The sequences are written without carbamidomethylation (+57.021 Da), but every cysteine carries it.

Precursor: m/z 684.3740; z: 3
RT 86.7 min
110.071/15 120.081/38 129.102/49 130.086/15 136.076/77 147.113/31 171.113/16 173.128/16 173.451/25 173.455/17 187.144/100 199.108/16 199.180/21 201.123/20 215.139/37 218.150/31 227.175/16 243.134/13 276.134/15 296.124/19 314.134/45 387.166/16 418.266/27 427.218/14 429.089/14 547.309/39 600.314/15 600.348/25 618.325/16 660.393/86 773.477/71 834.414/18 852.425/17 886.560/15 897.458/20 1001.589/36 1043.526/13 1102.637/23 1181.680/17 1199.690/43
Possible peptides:
  TIQGFAYAPTDIILESIAK, probability 99%
PTMs: none
Formula: C95H151N21O29
Calculated monoisotopic mass: 2050.0987 Da
Precursor mass error: +0.7 ppm
Backbone bonds with an ion: 12 of 18
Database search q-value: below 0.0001
Protein match: Teichoic acid export ATP-binding and carbohydrate-binding protein (SMUL_2558, A0AA86E0J0)
Position in protein: 408-426
Neutral mass: 2050.100 Da
Fragment annotation:
- F immonium, 120.081
- y1-H2O, 129.102
- y1-NH3, 130.086
- Y immonium, 136.076
- y1, 147.113
- int(PT-CO), 171.113
- a2, 187.144
- int(PT), 199.108
- int(II-CO), 199.180
- y2-NH3, 201.123
- b2, 215.139
- y2, 218.150
- int(II), 227.175
- int(LE), 243.134
- int(GFA), 276.134
- int(PTD-H2O), 296.124
- int(PTD), 314.134
- y4, 418.266
- int(PTDI), 427.218
- y5, 547.309
- b6-H2O, 600.314
- y11(2+), 600.348
- b6, 618.325
- y6, 660.393
- y7, 773.477
- b8-H2O, 834.414
- b8, 852.425
- y8, 886.560
- y9, 1001.589
- y10, 1102.637
- y11-H2O, 1181.680
- y11, 1199.690

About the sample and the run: Species in the dataset: Sulfurospirillum multivorans and Sulfurospirillum cavolei NBRC 109482. Sample conditions: material: cells; extract: crude extract, short SDS gel cleanup. The peptides come from proteins digested with trypsin. How were the spectra acquired? On Orbitrap Fusion, using HCD.